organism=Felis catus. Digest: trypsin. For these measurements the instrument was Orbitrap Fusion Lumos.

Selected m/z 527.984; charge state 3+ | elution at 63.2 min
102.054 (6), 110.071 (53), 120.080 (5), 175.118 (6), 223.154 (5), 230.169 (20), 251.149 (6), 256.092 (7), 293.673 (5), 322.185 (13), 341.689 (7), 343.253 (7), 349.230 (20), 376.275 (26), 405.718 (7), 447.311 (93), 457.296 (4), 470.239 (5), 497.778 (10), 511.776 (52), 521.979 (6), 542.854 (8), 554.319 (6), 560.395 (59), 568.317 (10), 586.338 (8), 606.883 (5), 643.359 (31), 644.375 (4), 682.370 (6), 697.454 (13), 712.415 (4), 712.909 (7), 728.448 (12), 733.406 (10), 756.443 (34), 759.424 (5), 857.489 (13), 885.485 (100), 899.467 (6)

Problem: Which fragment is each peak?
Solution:
| m/z | ion |
|---|---|
| 376.28 | y1 |
| 447.31 | y2 |
| 560.40 | y3 |
| 697.45 | y4 |
| 349.23 | y4²⁺ |
| 343.25 | b1 |
| 457.30 | b2 |
| 586.34 | b3 |
| 643.36 | b4 |
| 756.44 | b5 |
| 885.49 | b6 |
| 511.78 | b7²⁺ |
| 568.32 | b8²⁺ |
| 554.32 | y8-H2O²⁺ |
| 728.45 | a5 |
| 857.49 | a6 |
| 521.98 | p-H2O³⁺ |
| 223.15 | int(HL-CO) |
| 251.15 | int(HL) |
| 322.19 | int(HLA) |
| 102.05 | imm. E |
| 110.07 | imm. H |
| 230.17 | cleaved tag |

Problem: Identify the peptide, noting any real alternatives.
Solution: [TMT6plex]-INEGLEHLAK[TMT6plex]
Confidence: 99%
Alternative assignments: none in contention

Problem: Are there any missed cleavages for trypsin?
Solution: Zero.

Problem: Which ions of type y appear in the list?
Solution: y1, y2, y3 and y4.

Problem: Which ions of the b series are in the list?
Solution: b1, b2, b3, b4, b5, b6, b7 and b8.

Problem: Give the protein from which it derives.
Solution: Gamma-soluble NSF attachment protein (NAPG, A0ABI7W8V1), residues 6 to 15.